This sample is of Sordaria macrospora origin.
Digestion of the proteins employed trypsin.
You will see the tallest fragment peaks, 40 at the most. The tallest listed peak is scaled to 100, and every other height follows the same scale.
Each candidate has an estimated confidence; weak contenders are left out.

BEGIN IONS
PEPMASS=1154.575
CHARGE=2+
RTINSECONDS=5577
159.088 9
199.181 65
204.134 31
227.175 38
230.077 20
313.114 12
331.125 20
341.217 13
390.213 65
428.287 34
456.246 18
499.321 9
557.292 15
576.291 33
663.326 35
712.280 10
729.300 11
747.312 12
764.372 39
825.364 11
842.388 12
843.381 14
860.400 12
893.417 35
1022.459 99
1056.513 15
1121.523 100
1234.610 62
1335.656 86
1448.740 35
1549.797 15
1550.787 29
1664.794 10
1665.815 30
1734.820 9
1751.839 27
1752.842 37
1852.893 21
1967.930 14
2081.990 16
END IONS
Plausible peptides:
* LINDTSDTLTLVEQ[Deamidated]TSWWGK | 0.99
Monoisotopic mass: 2307.1271 Da
Intensity explained: 86%
Source protein: Fruit body lectin homologue (tap1, Q50IV4)
Position in protein: 9-28
Species: Sordaria macrospora
Peak labels: {"a2": 199.181, "y2": 204.134, "b2": 227.175, "int ND": 230.077, "int NDT-H2O": 313.114, "int NDT": 331.125, "b3": 341.217, "y3": 390.213, "b4": 456.246, "b5": 557.292, "y4": 576.291, "y5": 663.326, "y6": 764.372, "b8-H2O": 842.388, "b8-NH3": 843.381, "b8": 860.400, "y7": 893.417, "y8": 1022.459, "b10-H2O": 1056.513, "y9": 1121.523, "y10": 1234.610, "y11": 1335.656, "y12": 1448.740, "y13": 1549.797, "y15-NH3": 1734.820, "y15": 1751.839, "y15 isotope": 1752.842, "y16": 1852.893, "y17": 1967.930, "y18": 2081.990}